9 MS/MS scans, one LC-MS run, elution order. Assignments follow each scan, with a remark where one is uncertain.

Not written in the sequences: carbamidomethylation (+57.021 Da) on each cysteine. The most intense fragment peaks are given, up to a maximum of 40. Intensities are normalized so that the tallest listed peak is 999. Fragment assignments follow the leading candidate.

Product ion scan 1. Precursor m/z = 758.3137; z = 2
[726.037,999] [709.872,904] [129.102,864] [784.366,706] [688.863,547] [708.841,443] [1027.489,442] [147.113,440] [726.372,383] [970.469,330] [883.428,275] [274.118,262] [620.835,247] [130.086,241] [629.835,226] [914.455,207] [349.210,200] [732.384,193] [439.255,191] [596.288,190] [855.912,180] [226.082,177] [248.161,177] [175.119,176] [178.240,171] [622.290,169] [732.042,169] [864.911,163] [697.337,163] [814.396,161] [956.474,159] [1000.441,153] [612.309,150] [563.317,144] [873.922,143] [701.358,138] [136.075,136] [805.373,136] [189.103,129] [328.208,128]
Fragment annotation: 147.113 (y1); 596.288 (y6); 697.337 (y7); 784.366 (y8); 883.428 (y9); 970.469 (y10); 1027.489 (y11); 129.102 (y1-H2O); 130.086 (y1-NH3); 622.290 (y13-H3PO4++)
Top candidate: SSS(ph)FGSVSTSSTSSK
Confidence: 0.50
Close rivals: SS(ph)SFGSVSTSSTSSK, probability 0.25; S(ph)SSFGSVSTSSTSSK, probability 0.20
Localization is not certain.
From protein: Sorting nexin-16 (Snx16, Q8C080)

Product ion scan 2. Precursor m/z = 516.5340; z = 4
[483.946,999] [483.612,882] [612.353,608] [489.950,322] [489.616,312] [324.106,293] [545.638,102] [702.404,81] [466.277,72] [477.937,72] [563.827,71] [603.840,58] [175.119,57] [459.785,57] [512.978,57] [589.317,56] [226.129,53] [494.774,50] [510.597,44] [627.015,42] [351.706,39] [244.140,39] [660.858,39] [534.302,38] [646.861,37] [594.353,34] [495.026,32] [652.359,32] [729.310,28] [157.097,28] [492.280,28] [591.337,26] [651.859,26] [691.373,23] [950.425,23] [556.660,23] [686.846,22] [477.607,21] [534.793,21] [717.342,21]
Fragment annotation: 175.119 (y1); 459.785 (y8++)
Top candidate: S(ph)PLMPAKPRSPPRPAKPR
Confidence: 0.50
Close rivals: SPLMPAKPRS(ph)PPRPAKPR, probability 0.10
Localization is not certain.

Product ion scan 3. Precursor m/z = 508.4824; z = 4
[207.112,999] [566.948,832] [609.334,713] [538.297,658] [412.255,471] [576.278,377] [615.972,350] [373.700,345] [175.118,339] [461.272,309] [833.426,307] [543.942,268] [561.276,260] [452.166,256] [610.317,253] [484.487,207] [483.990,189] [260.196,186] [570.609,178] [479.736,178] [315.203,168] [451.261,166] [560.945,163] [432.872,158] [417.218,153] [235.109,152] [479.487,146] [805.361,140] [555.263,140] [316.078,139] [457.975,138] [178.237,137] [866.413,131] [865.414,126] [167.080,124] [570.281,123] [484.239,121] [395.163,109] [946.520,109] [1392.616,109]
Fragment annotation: 175.118 (y1); 451.261 (y3); 538.297 (y4); 609.334 (y5); 373.700 (y6++); 833.426 (y7); 417.218 (y7++); 946.520 (y8); 543.942 (y14+++); 235.109 (b2); 207.112 (a2); 483.990 (prec-H3PO4++++); 484.239 (prec-H3PO4++++ isotope); 484.487 (prec-H3PO4++++ 2nd isotope)
Top candidate: SFS(ph)SDRSHTLSHASYLR
Confidence: 0.30
Close rivals: SFSS(ph)DRSHTLSHASYLR, probability 0.30; SFSSDRS(ph)HTLSHASYLR, probability 0.25; SFSSDRSHT(ph)LSHASYLR, probability 0.10
Localization is not certain.
From protein: Ankyrin-2 (Ank2, Q8C8R3)

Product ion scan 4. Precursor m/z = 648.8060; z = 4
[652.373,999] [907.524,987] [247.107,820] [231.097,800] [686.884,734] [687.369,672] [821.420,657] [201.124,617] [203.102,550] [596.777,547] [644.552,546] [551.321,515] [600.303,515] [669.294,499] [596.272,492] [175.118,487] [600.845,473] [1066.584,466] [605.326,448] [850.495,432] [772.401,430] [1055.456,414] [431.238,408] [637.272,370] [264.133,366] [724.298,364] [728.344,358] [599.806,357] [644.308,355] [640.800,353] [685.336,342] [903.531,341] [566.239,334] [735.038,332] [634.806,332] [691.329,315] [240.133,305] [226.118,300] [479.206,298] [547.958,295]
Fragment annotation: 551.321 (y5); 850.495 (y8); 907.524 (y9); 652.373 (y13++); 686.884 (y14-H3PO4++); 264.133 (a2); 644.308 (prec-H2O++++); 644.552 (prec-NH3++++)
Top candidate: QYTEDNDQKS(ph)PGNKGSLVYAGIK
Confidence: 0.35
Close rivals: QY(ph)TEDNDQKSPGNKGSLVYAGIK, probability 0.25
Localization is not certain.

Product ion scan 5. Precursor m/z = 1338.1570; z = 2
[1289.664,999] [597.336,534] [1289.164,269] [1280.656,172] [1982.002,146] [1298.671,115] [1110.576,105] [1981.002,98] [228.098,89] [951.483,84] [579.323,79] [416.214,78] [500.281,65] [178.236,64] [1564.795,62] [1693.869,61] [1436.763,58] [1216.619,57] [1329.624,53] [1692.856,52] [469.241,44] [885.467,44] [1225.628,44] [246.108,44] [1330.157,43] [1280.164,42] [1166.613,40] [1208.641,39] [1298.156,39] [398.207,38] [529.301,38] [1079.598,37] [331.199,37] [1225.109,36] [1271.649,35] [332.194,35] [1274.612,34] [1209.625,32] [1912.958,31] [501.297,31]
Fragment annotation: 332.194 (y3); 500.281 (y5); 597.336 (y6); 246.108 (b3); 416.214 (b5); 529.301 (b6); 885.467 (b9); 1079.598 (y10-H3PO4); 1208.641 (y11-H3PO4); 1692.856 (y15-H3PO4); 1166.613 (y21-H3PO4++); 228.098 (b3-H2O); 398.207 (b5-H2O); 1981.002 (b18-H3PO4); 1289.164 (prec-H3PO4++); 1693.869 (y15-H3PO4 isotope); 1982.002 (b18-H3PO4 isotope)
Top candidate: SSAIGIENIQEVQEKRES(ph)PPAGQK
Confidence: 0.90
Close rivals: none
PTMs: phosphorylation on S18; Formula: C109H184N33O43P; Intensity explained: 43%; From protein: Rap1 GTPase-activating protein 1 (Rap1gap, A2ALS5); Order not fixed by the main ion series: S1-A3, I4-G5, E7-I9, Q10-S18, P20-A21, G22-K24

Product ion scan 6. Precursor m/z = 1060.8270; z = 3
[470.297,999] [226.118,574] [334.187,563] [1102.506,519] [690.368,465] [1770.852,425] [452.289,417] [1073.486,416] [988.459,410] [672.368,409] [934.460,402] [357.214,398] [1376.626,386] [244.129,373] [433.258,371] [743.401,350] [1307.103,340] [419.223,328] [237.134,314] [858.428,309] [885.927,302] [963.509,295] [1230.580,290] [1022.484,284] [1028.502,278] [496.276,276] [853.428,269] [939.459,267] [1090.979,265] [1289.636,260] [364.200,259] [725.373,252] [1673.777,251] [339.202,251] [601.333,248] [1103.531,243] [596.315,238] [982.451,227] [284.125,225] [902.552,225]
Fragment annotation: 419.223 (y4); 357.214 (b3); 470.297 (b4); 902.552 (b8); 601.333 (y6-H3PO4); 672.368 (y7-H3PO4); 743.401 (y8-H3PO4); 858.428 (y9-H3PO4); 1102.506 (y11-H3PO4); 1230.580 (y12-H3PO4); 1090.979 (y20-H3PO4++); 1307.103 (y24-H3PO4++); 339.202 (b3-H2O); 452.289 (b4-H2O); 334.187 (int PVH); 433.258 (int PVHV); 596.315 (int PVHVY)
Top candidate: LDKLPVHVYEVDEEADKDEDAAS(ph)LGSQK
Confidence: 0.80
Close rivals: LDKLPVHVYEVDEEADKDEDAASLGS(ph)QK, probability 0.05
Localization is not certain.
From protein: Dedicator of cytokinesis protein 9 (Dock9, Q8BIK4)

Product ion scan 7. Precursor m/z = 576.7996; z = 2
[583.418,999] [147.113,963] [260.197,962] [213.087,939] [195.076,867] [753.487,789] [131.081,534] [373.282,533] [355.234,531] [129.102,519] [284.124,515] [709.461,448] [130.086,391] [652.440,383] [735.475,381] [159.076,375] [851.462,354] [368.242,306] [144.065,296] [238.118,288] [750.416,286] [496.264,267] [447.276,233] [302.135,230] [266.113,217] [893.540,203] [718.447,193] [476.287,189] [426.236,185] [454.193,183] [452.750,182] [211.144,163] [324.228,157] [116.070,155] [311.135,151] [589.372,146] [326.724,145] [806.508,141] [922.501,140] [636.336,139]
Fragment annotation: 147.113 (y1); 260.197 (y2); 373.282 (y3); 583.418 (y5); 750.416 (y6); 851.462 (y7); 426.236 (y7++); 922.501 (y8); 144.065 (b1); 302.135 (b3); 129.102 (y1-H2O); 130.086 (y1-NH3); 652.440 (y6-H3PO4); 326.724 (y6-H3PO4++); 753.487 (y7-H3PO4); 452.750 (y8-H2O++); 496.264 (y9-H2O++); 213.087 (b2-H2O); 284.124 (b3-H2O); 116.070 (a1); 131.081 (int SA-CO); 159.076 (int SA); 211.144 (int PI); 324.228 (int PII)
Top candidate: (ac)-TSATS(ph)PIILK
Confidence: 0.99
Close rivals: none
PTMs: acetylation on the N-terminus and phosphorylation on S5; Formula: C48H86N11O19P; Intensity explained: 69%; From protein: Catenin alpha-2 (Ctnna2, Q61301); Order not fixed by the main ion series: P6-I7

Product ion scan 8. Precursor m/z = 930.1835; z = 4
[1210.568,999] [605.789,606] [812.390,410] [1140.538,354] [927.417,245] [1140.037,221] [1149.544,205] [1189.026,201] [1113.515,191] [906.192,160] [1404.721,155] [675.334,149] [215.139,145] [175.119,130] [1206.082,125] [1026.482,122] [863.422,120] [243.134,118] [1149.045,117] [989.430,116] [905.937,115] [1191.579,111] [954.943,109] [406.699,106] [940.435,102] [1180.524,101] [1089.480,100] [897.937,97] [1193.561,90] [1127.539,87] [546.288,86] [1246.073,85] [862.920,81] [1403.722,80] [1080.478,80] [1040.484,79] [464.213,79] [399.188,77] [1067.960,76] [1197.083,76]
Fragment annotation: 175.119 (y1); 546.288 (y4); 675.334 (y5); 812.390 (y6); 406.699 (y6++); 927.417 (y7); 464.213 (y7++); 1026.482 (y8); 1113.515 (y9); 1210.568 (y10); 605.789 (y10++); 243.134 (b2); 954.943 (b18-H3PO4++); 1149.045 (b22-H3PO4++); 1189.026 (b22-H2O++); 1246.073 (b23-NH3++); 215.139 (a2); 399.188 (int PSVD); 1149.544 (b22-H3PO4++ isotope)
Top candidate: LEGT(ph)PACRPSEAALRDSDTSISIPSVDHEELER
Confidence: 0.55
Close rivals: LEGTPACRPSEAALRDS(ph)DTSISIPSVDHEELER, probability 0.15; LEGTPACRPS(ph)EAALRDSDTSISIPSVDHEELER, probability 0.10
Localization is not certain.

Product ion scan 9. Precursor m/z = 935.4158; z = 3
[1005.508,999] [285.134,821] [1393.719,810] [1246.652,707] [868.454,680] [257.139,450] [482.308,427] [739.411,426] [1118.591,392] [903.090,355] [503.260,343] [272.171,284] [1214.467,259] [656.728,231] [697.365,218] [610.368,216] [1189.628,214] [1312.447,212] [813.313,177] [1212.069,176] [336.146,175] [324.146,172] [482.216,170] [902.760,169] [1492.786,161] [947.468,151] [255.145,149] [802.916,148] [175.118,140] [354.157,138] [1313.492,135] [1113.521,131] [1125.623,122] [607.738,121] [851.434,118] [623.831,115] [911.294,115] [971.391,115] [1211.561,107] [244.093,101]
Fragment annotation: 175.118 (y1); 272.171 (y2); 482.308 (y4); 610.368 (y5); 739.411 (y6); 868.454 (y7); 1005.508 (y8); 503.260 (y8++); 1118.591 (y9); 1189.628 (y10); 1246.652 (y11); 623.831 (y11++); 1393.719 (y12); 697.365 (y12++); 1492.786 (y13); 947.468 (y17++); 285.134 (b2); 911.294 (b7); 1312.447 (b11); 656.728 (b11++); 255.145 (y2-NH3); 851.434 (y7-NH3); 802.916 (y14-NH3++); 1211.561 (y22-H3PO4++); 354.157 (b3-H3PO4); 482.216 (b4-H3PO4); 813.313 (b7-H3PO4); 971.391 (b9-H3PO4); 1214.467 (b11-H3PO4); 607.738 (b11-H3PO4++); 257.139 (a2); 902.760 (prec-H3PO4+++); 244.093 (int NE); 903.090 (prec-H3PO4+++ isotope); 1212.069 (y22-H3PO4++ isotope)
Top candidate: HFS(ph)QSEDTGNEVFGALHEEQPLPR
Confidence: 0.55
Close rivals: HFSQS(ph)EDTGNEVFGALHEEQPLPR, probability 0.45
Localization is not certain.
From protein: Ral GTPase-activating protein subunit alpha-1 (Ralgapa1, Q6GYP7)

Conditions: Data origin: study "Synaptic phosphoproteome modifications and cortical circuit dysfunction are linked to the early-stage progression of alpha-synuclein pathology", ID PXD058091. This one is from Mus musculus. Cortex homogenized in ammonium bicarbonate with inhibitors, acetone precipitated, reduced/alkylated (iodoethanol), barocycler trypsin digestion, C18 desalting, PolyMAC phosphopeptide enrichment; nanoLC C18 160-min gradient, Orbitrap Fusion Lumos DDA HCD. Sample conditions: strain: C57; material: sensorimotor cortex homogenate; treatment: alpha-synuclein preformed fibrils; time: 3 months post-injection; extract: phosphopeptide enrichment (PolyMAC). Proteolysis was carried out with trypsin. MS/MS on Orbitrap Fusion Lumos, fragmentation by HCD.